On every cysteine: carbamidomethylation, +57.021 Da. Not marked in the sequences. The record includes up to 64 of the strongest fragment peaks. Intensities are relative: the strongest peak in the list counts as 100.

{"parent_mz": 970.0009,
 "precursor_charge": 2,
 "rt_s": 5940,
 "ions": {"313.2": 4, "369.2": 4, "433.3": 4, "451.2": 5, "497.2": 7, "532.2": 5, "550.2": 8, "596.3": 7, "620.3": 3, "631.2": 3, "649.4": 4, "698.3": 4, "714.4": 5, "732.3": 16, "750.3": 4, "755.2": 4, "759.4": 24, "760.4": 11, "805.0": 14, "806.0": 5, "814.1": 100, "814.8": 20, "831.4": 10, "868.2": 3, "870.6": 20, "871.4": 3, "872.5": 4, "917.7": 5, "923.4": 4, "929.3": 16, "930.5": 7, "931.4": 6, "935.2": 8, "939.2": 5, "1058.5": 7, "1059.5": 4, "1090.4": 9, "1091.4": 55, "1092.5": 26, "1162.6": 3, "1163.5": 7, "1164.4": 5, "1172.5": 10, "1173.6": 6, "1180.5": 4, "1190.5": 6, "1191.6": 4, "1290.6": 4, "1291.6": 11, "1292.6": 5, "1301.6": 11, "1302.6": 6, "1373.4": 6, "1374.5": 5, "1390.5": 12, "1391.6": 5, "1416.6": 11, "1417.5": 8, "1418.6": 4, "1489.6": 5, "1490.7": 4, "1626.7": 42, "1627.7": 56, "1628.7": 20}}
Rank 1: QAIPLDENEGIYVQDVK(+8.01)
Probability correct: 0.99
Modified residues: a heavy SILAC label on K17
Elemental formula: C79[13C]6H135N19[15N]2O30
Monoisotopic mass: 1937.9826 Da
Error: +2.4 ppm
Cleavages seen: 12 of 16
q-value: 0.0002
Taxon: Homo sapiens
Observed mass: 1937.987 Da
Residues whose order the peaks leave open: Q1-A2, P4-L5, D15-K17
Explained peaks: 313.2 [b3], 369.2 [y3], 497.2 [y4], 596.3 [y5], 620.3 [b6-H2O], 750.3 [b7-NH3], 759.4 [y6], 760.4 [y6 13C], 805.0 [y14-H2O^2+], 814.1 [y14^2+], 870.6 [y15^2+], 872.5 [y7], 929.3 [y8], 930.5 [y8 13C], 1058.5 [y9], 1059.5 [y9 13C], 1162.6 [b11-H2O], 1163.5 [b11-NH3], 1164.4 [b11-NH3 13C], 1172.5 [y10], 1173.6 [y10 13C], 1180.5 [b11], 1301.6 [y11], 1302.6 [y11 13C], 1416.6 [y12], 1417.5 [y12 13C], 1626.7 [y14]

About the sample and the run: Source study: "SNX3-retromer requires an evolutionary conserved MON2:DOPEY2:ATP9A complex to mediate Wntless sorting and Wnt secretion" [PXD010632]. Origin (species): Homo sapiens. Sample conditions: strain: RPE-1; material: cell lysate; extract: GFP nanotrap immunoprecipitation; silac channels: GFP (light), GFP-SNX3 (medium), GFP-SNX12 (heavy). Proteins were subjected to digestion with trypsin. Data were collected with CID fragmentation on LTQ Orbitrap Velos. Fragment masses are of low resolution, good to about 0.5 m/z.